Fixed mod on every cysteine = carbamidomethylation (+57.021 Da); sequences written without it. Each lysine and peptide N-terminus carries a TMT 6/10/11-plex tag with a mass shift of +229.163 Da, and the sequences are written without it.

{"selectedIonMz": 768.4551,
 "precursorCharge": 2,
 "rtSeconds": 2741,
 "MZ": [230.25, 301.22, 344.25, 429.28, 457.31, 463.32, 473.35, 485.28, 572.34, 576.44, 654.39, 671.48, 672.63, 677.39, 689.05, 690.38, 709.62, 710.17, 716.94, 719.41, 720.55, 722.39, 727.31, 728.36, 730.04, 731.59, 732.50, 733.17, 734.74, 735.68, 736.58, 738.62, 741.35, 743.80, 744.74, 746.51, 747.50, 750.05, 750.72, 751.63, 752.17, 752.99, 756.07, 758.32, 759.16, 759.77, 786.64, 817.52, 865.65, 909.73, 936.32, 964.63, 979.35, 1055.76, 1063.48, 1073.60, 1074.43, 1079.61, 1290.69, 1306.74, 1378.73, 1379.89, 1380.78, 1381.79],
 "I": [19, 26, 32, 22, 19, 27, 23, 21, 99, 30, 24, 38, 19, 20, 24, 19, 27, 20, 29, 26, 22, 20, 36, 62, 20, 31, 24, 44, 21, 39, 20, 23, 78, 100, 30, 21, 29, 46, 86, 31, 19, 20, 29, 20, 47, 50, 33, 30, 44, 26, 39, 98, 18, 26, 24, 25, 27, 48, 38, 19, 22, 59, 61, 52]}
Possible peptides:
* NIDVSTTISK, probability 0.99
Formula: C61[13C]8H120N14[15N]2O22
Precursor mass error: -1.0 ppm
Bonds covered: 8 of 9
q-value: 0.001
Identified fragments:
463.32: y2
576.44: y3
677.39: y4
865.65: y6
964.63: y7
1079.61: y8
344.25: b1
457.31: b2
572.34: b3
671.48: b4
758.32: b5
1073.60: b8
654.39: b4-NH3
429.28: a2
759.77: precursor-H2O²⁺
672.63: b4 isotope

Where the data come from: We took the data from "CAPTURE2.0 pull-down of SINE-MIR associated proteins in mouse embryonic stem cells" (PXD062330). This one is from Mus musculus. Sample conditions: strain: embryonic stem cells; material: cells; extract: CAPTURE2.0 biotin pull-down (biotinylated dCas9 with MIR-targeting sgRNAs). Proteolysis: trypsin. The instrument was Orbitrap Eclipse, and the fragmentation method was CID. Fragment tolerance: 0.5 m/z.